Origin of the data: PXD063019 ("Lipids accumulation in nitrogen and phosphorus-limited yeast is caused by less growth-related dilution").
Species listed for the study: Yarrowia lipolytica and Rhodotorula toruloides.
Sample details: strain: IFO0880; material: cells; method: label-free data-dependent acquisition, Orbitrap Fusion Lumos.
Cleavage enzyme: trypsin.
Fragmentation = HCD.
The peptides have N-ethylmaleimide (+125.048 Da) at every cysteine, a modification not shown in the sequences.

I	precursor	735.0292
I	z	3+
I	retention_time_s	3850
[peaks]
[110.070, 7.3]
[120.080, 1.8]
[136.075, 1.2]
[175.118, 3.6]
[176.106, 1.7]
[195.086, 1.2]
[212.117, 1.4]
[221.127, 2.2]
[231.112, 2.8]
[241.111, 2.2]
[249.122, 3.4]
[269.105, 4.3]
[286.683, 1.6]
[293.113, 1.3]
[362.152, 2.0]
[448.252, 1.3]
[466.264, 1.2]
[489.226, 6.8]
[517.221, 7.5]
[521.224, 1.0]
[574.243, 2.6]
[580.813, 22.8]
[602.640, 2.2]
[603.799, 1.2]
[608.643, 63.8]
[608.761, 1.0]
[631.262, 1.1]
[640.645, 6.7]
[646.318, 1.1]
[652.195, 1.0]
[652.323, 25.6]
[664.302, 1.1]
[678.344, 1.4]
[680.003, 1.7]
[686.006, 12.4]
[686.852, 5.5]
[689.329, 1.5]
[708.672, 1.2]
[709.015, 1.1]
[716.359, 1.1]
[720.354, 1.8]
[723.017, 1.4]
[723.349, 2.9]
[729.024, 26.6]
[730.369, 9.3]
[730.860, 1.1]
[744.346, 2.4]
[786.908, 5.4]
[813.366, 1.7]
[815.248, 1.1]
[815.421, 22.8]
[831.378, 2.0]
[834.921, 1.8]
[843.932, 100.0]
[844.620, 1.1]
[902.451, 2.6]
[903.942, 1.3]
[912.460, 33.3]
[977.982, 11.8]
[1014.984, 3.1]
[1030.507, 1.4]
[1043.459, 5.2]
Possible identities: {"FTMHGGLSPDLQSMEQIRR": 0.99}
Modified residues: none; Theoretical neutral mass: 2202.0674 Da; Precursor mass error: -0.7 ppm; Backbone bonds with an ion: 11 of 18; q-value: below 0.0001; Precursor neutral mass: 2202.066 Da; Residues whose order the peaks leave open: P9-D10, L11-E15, Q16-R18
Fragment annotation: 175.118 is y1 +R | 286.683 is y4++ +QIR | 580.813 is y9++ | 686.852 is y11++ +PD | 730.369 is y12++ +S | 786.908 is y13++ +L | 815.421 is y14++ +G | 843.932 is y15++ +G | 912.460 is y16++ +H | 608.643 is y16+++ | 977.982 is y17++ +M | 652.323 is y17+++ | 686.006 is y18+++ +T | 249.122 is b2 +FT | 517.221 is b4 +MH | 574.243 is b5 +G | 631.262 is b6 +G | 744.346 is b7 +L | 831.378 is b8 +S | 1043.459 is b10 +PD | 1014.984 is b18++ | 902.451 is y7-NH3 | 1030.507 is y8-NH3 | 678.344 is y11-NH3++ | 834.921 is y15-H2O++ | 903.942 is y16-NH3++ | 231.112 is b2-H2O | 362.152 is b3-H2O | 813.366 is b8-H2O | 221.127 is a2 | 489.226 is a4 | 729.024 is prec-H2O+++ | 195.086 is internal-HG | 241.111 is internal-MH-CO | 269.105 is internal-MH | 110.070 is imm(H) | 120.080 is imm(F)